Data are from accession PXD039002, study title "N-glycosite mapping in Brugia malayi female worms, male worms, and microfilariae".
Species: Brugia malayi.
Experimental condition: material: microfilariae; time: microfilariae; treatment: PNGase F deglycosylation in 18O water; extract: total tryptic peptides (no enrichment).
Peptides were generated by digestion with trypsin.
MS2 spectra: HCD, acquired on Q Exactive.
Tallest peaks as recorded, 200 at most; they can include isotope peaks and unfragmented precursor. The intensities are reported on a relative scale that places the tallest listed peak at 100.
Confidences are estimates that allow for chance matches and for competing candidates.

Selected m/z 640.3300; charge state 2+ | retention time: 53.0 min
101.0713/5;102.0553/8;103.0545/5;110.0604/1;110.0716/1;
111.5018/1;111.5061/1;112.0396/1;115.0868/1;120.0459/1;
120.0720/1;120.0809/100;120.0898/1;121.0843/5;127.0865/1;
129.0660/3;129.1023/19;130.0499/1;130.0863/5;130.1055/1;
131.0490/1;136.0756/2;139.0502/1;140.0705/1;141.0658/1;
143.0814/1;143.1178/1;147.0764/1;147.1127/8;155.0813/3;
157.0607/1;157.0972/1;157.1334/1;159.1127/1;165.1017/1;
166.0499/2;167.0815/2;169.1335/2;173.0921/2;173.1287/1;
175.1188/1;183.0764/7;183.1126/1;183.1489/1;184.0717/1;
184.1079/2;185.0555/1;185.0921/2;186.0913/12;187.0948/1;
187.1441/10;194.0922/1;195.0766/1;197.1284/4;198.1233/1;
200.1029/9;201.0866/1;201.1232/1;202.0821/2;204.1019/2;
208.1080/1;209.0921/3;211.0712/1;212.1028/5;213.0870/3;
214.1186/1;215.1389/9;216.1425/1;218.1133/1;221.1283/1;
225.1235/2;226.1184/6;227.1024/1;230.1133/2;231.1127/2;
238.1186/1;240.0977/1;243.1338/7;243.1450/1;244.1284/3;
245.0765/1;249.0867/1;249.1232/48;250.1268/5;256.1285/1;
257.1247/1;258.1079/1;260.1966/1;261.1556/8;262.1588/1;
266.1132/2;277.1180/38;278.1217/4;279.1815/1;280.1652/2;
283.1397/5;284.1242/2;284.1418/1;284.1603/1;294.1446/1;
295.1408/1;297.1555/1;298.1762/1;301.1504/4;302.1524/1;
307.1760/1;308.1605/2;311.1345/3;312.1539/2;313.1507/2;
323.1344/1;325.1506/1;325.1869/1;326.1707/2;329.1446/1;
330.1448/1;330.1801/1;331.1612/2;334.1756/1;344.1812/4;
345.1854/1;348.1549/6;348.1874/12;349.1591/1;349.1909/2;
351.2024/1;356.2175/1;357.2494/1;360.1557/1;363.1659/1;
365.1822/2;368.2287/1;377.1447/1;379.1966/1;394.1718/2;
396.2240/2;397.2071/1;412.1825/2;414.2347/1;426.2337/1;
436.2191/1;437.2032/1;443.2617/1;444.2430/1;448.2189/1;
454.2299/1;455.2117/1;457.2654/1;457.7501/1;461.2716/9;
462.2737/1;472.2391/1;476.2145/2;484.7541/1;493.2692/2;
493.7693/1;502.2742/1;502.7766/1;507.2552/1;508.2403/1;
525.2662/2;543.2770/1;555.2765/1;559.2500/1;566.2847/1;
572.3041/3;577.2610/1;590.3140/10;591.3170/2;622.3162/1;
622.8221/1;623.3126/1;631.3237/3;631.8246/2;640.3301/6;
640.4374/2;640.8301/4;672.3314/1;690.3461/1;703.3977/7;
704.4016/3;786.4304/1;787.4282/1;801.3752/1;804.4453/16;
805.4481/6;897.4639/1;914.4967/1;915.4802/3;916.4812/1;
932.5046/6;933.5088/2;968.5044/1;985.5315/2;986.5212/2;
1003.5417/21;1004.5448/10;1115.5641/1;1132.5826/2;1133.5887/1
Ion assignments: y1 +K (147.11), y2 +N (261.16), y3 +S (348.19), y4 +L (461.27), y5 +E (590.31), y6 +I (703.40), y7 +T (804.45), y8 +Q (932.50), y9 +A (1003.54), y9^2+ (502.27), y10 +E (1132.58), b2 +FE (277.12), b3 +A (348.15), b4 +Q (476.21), b5 +T (577.26), b6 +I (690.35), y1-H2O (129.10), y1-NH3 (130.09), y2-H2O (243.15), y2-NH3 (244.13), y3-H2O (330.18), y3-NH3 (331.16), y4-H2O (443.26), y4-NH3 (444.24), y5-H2O (572.30), y7-H2O (786.43), y8-H2O (914.50), y8-NH3 (915.48), y8-H2O^2+ (457.75), y9-H2O (985.53), y9-NH3 (986.52), y9-H2O^2+ (493.27), y10-NH3 (1115.56), b5-H2O (559.25), b6-H2O (672.33), b7-H2O (801.38), a2 (249.12), a4 (448.22), precursor-H2O^2+ (631.32), precursor^2+ (640.33), internal-EA-CO (173.09), internal-LS-CO (173.13), internal-EA-H2O (183.08), internal-LS-H2O (183.11), internal-SN-H2O (184.07), internal-TI-CO (187.14), internal-TI-H2O (197.13), internal-AQ (200.10), internal-EA (201.09), internal-LS (201.12), internal-SN (202.08), internal-QT-H2O (212.10), internal-TI (215.14), internal-IE-H2O (225.12), internal-QT (230.11), internal-IE (243.13), internal-AQT-H2O (283.14), internal-AQT (301.15), internal-EAQ-H2O (311.13), internal-TIE-H2O (326.17), internal-EAQ (329.14), internal-TIE (344.18), internal-IEL (356.22), internal-AQTI (414.23), internal-TIEL (457.27), internal-QTIE (472.24), imm(Q) (101.07), imm(E) (102.06), imm(F) (120.08), imm(F) 13C (121.08), y1-H2O 13C (130.11), internal-TI 13C (216.14), a2 13C (250.13), y2 13C (262.16), b2 13C (278.12), internal-AQT-H2O 13C (284.14), internal-AQT 13C (302.15), internal-TIE 13C (345.19), b3 13C (349.16), y3 13C (349.19), y4 13C (462.27), y9-H2O^2+ 13C (493.77), y9^2+ 13C (502.78), y5 13C (591.32), precursor-H2O^2+ 13C (631.82), precursor^2+ 13C (640.83), y6 13C (704.40), y7-H2O 13C (787.43), y7 13C (805.45), y8-NH3 13C (916.48), y8 13C (933.51), y9 13C (1004.54), y10 13C (1133.59)
Rank 1: FEAQTIELSNK
Conf.: 0.99
Precursor error: -0.1 ppm
Bond coverage: 10 of 10
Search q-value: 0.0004
Stretches of unproven order: none